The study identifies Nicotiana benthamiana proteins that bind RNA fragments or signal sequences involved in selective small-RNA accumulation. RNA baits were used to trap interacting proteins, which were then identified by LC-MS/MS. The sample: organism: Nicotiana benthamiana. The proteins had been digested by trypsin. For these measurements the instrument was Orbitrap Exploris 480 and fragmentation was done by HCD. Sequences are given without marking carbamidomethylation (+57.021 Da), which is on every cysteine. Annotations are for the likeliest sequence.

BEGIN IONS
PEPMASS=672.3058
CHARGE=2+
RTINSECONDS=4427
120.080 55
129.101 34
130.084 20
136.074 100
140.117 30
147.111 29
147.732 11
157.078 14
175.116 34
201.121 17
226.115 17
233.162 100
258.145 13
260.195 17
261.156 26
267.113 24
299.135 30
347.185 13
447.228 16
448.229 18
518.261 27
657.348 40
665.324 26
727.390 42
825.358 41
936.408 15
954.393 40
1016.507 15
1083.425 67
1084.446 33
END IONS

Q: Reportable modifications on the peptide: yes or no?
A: No, there is none to report.

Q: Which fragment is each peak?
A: 120.080 [immonium F], 175.116 [y1], 233.162 [a2], 261.156 [b2], 447.228 [y4], 518.261 [y5], 665.324 [y6], 825.358 [y7], 954.393 [y8], 1083.425 [y9]

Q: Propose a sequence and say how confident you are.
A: FIEECFASANR
Probability: 99%

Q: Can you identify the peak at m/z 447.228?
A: The identity of the m/z 447.228 peak is y4: the last 4 residues (SANR), charge 1+.

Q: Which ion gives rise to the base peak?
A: m/z 233.162 corresponds to a2, i.e. the first 2 residues (FI), charge 1+, minus CO.